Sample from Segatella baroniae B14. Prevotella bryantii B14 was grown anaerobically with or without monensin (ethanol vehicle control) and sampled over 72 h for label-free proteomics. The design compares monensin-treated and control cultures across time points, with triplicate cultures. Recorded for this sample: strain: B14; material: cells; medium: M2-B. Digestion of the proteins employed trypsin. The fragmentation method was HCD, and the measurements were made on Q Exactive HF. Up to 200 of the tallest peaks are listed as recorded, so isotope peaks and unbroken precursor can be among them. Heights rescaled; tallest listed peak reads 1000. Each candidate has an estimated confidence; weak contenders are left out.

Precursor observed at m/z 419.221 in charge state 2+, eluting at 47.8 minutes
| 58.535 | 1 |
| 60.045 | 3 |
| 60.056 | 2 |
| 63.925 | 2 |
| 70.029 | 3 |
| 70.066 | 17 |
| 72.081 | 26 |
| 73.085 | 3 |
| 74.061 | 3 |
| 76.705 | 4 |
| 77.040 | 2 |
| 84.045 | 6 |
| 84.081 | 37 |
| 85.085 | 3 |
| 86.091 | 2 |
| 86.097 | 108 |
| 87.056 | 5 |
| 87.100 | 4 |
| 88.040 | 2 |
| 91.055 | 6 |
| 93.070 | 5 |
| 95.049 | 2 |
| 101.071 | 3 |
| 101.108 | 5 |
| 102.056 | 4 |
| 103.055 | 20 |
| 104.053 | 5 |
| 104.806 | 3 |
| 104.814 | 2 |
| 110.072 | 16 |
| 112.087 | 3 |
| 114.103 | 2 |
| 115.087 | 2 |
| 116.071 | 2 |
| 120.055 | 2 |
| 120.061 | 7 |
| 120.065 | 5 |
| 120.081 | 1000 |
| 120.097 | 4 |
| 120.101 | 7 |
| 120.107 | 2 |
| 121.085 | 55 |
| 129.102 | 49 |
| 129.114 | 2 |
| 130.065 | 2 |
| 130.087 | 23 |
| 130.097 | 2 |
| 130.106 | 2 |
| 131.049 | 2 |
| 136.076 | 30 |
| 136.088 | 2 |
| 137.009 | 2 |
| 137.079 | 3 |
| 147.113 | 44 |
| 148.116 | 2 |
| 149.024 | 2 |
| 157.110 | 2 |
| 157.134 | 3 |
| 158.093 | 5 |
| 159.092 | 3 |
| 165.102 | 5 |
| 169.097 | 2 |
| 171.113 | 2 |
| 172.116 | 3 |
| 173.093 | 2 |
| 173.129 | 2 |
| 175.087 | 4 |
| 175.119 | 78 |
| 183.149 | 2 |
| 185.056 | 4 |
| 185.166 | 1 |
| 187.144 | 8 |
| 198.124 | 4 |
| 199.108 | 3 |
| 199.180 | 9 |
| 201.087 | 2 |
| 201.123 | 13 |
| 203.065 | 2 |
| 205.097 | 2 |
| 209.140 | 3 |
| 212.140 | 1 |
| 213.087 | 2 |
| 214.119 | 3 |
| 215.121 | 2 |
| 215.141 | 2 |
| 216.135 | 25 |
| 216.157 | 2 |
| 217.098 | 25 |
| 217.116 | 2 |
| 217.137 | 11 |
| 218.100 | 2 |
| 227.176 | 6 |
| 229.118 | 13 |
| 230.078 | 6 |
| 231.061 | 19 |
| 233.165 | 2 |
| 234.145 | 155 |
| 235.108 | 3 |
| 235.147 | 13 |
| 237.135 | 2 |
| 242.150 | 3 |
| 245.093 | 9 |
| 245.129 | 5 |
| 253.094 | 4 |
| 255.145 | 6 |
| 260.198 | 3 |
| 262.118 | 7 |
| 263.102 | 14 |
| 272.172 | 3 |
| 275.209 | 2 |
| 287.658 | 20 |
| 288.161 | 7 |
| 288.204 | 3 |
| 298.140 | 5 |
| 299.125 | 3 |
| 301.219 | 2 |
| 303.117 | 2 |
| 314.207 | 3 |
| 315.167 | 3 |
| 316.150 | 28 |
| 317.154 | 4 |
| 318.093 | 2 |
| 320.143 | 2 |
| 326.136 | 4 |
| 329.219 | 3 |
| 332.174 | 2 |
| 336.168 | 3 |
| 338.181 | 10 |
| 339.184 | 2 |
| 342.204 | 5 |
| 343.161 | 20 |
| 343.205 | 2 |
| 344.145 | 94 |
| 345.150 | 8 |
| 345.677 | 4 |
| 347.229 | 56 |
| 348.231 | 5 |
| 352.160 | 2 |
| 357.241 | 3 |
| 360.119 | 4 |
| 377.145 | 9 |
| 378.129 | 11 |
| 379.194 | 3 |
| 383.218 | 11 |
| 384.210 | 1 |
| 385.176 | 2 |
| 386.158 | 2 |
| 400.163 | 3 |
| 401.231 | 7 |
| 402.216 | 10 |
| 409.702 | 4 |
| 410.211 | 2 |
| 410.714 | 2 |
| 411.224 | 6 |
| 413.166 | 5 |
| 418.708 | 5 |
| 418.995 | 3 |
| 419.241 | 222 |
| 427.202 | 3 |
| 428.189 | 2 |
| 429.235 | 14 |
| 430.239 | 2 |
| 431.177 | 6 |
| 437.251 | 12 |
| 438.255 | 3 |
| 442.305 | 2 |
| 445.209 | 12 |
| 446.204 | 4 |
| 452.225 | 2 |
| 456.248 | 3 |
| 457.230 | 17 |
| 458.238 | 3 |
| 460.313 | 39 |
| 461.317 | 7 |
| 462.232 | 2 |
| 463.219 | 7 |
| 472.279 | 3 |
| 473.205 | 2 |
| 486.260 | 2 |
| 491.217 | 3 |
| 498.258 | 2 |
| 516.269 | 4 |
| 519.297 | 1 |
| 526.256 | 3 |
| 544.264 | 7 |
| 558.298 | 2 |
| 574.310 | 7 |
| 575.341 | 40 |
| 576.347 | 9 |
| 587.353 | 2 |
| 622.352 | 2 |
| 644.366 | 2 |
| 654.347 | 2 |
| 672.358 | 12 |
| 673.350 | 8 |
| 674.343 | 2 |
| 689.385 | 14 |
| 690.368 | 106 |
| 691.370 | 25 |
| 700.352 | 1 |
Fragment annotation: 60.045 imm. S, 84.081 imm. K-NH3, 85.085 imm. K-NH3 isotope, 86.097 imm. L/I, 87.100 imm. L/I isotope, 88.040 imm. D, 101.108 imm. K, 120.081 imm. F, 129.102 y1-H2O, 130.087 y1-NH3, 147.113 y1, 148.116 y1 isotope, 173.129 internal-IS-CO, 199.180 internal-LI-CO, 201.123 internal-IS, 203.065 internal-N(deam)D-CO, 216.135 y2-H2O, 217.116 y2-NH3, 227.176 internal-LI, 229.118 internal-DL, 231.061 internal-N(deam)D, 234.145 y2, 235.108 a2, 235.147 y2 isotope, 245.093 b2-H2O, 263.102 b2, 314.207 internal-LIS, 329.219 y3-H2O, 342.204 internal-DLI, 343.205 internal-DLI isotope, 344.145 internal-N(deam)DL, 345.150 internal-N(deam)DL isotope, 347.229 y3, 348.231 y3 isotope, 360.119 b3-H2O, 378.129 b3, 429.235 internal-DLIS, 430.239 internal-DLIS isotope, 442.305 y4-H2O, 457.230 internal-N(deam)DLI, 460.313 y4, 461.317 y4 isotope, 463.219 a4, 473.205 b4-H2O, 491.217 b4, 575.341 y5, 576.347 y5 isotope, 672.358 y6-H2O, 690.368 y6, 691.370 y6 isotope
Peptide: FN(deam)DLISK
Estimated confidence: low, 50%
Other candidates: FN(deam)DIISK (low, 50%)
The sequence fits with Ile and with Leu.
Neutral mass: 836.427 Da